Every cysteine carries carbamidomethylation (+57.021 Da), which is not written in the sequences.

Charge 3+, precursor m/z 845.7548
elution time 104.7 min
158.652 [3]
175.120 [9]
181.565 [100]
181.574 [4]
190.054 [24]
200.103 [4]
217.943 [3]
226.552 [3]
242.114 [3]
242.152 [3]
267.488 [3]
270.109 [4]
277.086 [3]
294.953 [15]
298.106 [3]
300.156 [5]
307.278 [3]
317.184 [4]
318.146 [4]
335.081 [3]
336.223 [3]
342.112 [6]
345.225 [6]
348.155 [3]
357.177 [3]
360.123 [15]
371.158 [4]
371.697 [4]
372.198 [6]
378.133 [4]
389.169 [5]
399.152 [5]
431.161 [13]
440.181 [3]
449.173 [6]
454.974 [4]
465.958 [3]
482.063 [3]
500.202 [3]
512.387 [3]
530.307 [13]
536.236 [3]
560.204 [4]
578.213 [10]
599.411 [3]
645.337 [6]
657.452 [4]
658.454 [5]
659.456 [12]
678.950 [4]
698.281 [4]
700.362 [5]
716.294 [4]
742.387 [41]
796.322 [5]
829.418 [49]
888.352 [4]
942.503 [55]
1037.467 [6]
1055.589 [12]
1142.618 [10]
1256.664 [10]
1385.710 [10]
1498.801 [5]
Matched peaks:
y1 +R: 175.120
y4 +QNI: 530.307
y5 +D: 645.337
y6 +P: 742.387
y6(2+): 371.697
y7 +S: 829.418
y8 +L: 942.503
y9 +I: 1055.589
y10 +S: 1142.618
y11 +N: 1256.664
y12 +E: 1385.710
y13 +L: 1498.801
b1 +[Acetyl]-M[Oxidation]: 190.054
b2 +S: 277.086
b3 +T: 378.133
b4 +A: 449.173
b5 +E: 578.213
b7 +FA: 796.322
b9 +QL: 1037.467
b3-H2O: 360.123
b4-H2O: 431.161
b5-H2O: 560.204
internal-AQ: 200.103
internal-QL: 242.152
internal-AEF: 348.155
internal-LEN: 357.177
internal-STAE: 389.169
Proposed peptide: [Acetyl]-M[Oxidation]STAEFAQLLENSILSPDQNIR, probability 99%
Modified residues: acetylation on the N-terminus and oxidation on M1
Chemical formula: C108H175N29O39S
Bonds covered: 17 of 21
Protein match: Importin subunit beta-1 (KAP95, Q06142)
Position in protein: 1-22
Organism: Saccharomyces cerevisiae
Neutral mass: 2534.243 Da

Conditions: Source organism: Saccharomyces cerevisiae. The sample: material: cells; medium: medium lacking leucine and uracil. For digestion, trypsin was used. Precursors were fragmented using HCD; instrument: Orbitrap Eclipse.